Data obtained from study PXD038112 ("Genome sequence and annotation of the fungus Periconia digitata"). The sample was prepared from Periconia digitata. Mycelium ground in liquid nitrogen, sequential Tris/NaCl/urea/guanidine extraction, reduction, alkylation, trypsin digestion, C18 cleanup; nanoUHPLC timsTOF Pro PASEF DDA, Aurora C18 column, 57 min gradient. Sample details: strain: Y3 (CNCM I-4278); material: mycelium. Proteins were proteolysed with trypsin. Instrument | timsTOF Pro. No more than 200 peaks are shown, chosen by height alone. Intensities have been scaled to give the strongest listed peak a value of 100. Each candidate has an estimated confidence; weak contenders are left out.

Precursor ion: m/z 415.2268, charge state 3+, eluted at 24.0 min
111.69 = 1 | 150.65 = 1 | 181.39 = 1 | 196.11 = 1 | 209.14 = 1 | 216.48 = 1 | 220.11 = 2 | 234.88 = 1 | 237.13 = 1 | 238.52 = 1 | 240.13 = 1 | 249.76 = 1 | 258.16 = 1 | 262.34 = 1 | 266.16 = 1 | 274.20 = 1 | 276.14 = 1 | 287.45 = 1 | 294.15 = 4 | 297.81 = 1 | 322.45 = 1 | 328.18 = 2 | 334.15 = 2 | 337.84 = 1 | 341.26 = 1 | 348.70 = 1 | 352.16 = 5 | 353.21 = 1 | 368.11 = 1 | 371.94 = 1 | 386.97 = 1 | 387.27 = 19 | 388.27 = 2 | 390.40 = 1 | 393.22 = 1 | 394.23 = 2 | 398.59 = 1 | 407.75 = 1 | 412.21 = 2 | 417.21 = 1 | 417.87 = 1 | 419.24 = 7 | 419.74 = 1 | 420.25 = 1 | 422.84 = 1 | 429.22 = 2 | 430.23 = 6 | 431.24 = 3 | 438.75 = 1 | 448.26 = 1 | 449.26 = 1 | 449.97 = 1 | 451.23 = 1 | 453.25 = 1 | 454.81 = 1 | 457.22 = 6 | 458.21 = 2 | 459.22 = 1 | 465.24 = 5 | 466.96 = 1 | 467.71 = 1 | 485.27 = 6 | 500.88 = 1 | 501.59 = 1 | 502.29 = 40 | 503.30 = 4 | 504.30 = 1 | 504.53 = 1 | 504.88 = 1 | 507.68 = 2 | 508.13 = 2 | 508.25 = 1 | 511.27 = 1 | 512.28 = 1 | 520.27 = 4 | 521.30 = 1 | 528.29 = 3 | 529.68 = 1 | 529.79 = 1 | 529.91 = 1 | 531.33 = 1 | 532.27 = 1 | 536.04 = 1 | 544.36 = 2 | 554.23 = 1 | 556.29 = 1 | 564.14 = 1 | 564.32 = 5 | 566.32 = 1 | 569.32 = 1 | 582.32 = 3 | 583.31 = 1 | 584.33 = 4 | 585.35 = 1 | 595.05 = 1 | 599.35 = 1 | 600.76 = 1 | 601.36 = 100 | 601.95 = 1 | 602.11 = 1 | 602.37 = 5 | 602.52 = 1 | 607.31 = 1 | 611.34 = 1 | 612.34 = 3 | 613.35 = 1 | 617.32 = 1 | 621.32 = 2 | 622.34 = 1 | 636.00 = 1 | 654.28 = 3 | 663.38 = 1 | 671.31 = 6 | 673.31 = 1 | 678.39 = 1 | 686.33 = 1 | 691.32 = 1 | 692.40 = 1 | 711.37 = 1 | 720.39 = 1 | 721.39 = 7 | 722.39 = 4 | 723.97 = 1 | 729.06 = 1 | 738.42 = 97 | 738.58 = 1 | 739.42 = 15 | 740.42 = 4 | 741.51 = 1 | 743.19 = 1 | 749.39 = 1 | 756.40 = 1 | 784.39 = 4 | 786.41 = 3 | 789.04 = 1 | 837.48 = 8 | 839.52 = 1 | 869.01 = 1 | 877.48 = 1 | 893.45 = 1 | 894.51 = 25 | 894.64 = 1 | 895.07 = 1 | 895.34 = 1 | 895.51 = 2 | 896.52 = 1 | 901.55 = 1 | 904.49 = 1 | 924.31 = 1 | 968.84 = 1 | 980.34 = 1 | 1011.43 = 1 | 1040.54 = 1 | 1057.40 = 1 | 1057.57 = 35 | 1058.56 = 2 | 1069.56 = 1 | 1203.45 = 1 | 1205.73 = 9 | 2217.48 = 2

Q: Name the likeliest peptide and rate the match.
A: SVYGVHVDLVR [near certain]

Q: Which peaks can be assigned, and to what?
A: int GVH = 294.15, y3 = 387.27, y3 M+1 = 388.27, int GVHV = 393.22, y7²⁺ = 419.24, y7²⁺ M+1 = 419.74, y7²⁺ M+2 = 420.25, y8-H2O²⁺ = 438.75, int HVDL = 465.24, y4-NH3 = 485.27, y4 = 502.29, y4 M+1 = 503.30, y4 M+2 = 504.30, y5-NH3 = 584.33, y5 = 601.36, y5 M+1 = 602.37, y6-NH3 = 721.39, y6-NH3 M+1 = 722.39, y6 = 738.42, y6 M+1 = 739.42, y6 M+2 = 740.42, y7 = 837.48, y8-NH3 = 877.48, y8 = 894.51, y9-NH3 = 1040.54, y9 = 1057.57, b10 = 1069.56